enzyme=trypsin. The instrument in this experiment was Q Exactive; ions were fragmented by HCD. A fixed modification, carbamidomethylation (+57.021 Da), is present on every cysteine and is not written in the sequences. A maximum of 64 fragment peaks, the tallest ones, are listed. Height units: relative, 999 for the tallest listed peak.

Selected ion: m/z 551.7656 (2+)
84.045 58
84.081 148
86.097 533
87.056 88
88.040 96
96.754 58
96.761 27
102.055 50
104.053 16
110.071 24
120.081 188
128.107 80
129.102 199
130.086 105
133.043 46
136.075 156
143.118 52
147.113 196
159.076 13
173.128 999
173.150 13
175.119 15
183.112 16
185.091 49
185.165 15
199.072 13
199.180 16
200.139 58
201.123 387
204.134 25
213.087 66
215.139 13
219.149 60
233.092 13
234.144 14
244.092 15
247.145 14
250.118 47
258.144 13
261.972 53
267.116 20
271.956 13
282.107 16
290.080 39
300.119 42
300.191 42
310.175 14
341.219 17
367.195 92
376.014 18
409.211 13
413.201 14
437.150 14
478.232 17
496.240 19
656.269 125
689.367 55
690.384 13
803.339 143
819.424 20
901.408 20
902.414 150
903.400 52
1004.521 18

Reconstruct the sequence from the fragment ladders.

Charge 2+ and m/z 551.7656 put the neutral mass of the precursor at 1101.517 Da.

y series, reading in from the C-terminus, initial value water plus a proton (19.018):
y1 147.113: +128.095 = K
y2 204.134: +57.021 = G
y3 367.195: +163.061 = Y
y4 496.240: +129.045 = E
y5 656.269: +160.029 = C(+57.02)
y6 803.339: +147.070 = F
y7 902.414: +99.075 = V
Whole peptide (MH+) minus the last y ion: 200.11 = a mass that would fit L/I + S, or T + V

In the b series, reading runs from the N-terminus and begins at a proton (1.007):
b2 201.123: +200.116 = a mass that would fit L/I + S, or T + V
b3 300.191: +99.068 = V

Partial sequence: [200.116]VFCEYGK.

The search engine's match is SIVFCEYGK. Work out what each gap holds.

SI accounts for the 200.116 gap (calc. 200.116).
The whole peptide comes to 1101.516 Da, against 1101.517 measured.

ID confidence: 99%
Fragment annotation:
a2+ 173.13
imm(L/I) 86.10
b2+ 201.12
y1-H2O+ 129.10
y1+ 147.11
imm(F) 120.08
imm(Y) 136.08
y7+ 902.41
imm(K-NH3) 84.08
y6+ 803.34
y5+ 656.27
y1-NH3+ 130.09
y3+ 367.20
VF-CO internal 219.15
imm(E-H2O) 84.05
imm(E) 102.06
imm(C(cam)) 133.04
b3+ 300.19
CE internal 290.08
y2+ 204.13
y4+ 496.24
y4-H2O+ 478.23
b2-H2O+ 183.11
FCE internal 437.15
VF internal 247.15